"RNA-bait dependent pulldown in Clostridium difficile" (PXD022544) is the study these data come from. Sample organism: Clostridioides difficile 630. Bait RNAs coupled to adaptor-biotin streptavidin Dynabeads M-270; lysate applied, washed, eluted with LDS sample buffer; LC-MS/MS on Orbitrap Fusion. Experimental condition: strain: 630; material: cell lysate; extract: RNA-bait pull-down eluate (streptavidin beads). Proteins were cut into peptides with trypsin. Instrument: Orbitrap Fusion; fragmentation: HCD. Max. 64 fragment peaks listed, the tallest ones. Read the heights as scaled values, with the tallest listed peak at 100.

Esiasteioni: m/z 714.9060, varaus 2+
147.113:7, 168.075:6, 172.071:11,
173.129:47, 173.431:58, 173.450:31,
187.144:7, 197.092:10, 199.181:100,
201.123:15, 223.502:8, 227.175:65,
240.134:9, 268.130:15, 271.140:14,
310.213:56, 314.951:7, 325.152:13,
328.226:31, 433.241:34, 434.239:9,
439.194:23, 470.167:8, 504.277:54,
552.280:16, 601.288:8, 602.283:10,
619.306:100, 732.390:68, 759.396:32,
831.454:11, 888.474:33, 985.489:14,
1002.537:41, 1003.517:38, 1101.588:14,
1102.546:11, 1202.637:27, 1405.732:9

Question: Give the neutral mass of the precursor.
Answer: Neutral mass = 2 × (m/z − 1.00728) = 1427.797 Da.

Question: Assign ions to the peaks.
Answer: 147.113 -> y1, 433.241 -> y4, 504.277 -> y5, 619.306 -> y6, 732.390 -> y7, 831.454 -> y8, 888.474 -> y9, 1101.588 -> y11, 1202.637 -> y12, 227.175 -> b2, 328.226 -> b3, 201.123 -> y2-NH3, 601.288 -> y6-H2O, 602.283 -> y6-NH3, 985.489 -> y10-NH3, 310.213 -> b3-H2O, 199.181 -> a2, 172.071 -> internal NG, 271.140 -> internal VNG

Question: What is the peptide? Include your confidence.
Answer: IITVNGVIN[Deamidated]ASQAK (prob. 0.99)

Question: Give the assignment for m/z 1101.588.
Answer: The ion y11 accounts for m/z 1101.588: the last 11 residues (VNGVINASQAK), charge 1+.

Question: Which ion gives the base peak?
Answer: At m/z 619.306: y6, corresponding to the last 6 residues (NASQAK), charge 1+.

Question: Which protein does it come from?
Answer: Nitrite and sulfite reductase subunit (CD630_17960, Q187A4), residues 30 to 43.

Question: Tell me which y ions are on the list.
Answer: y1, y4, y5, y6, y7, y8, y9, y11 and y12.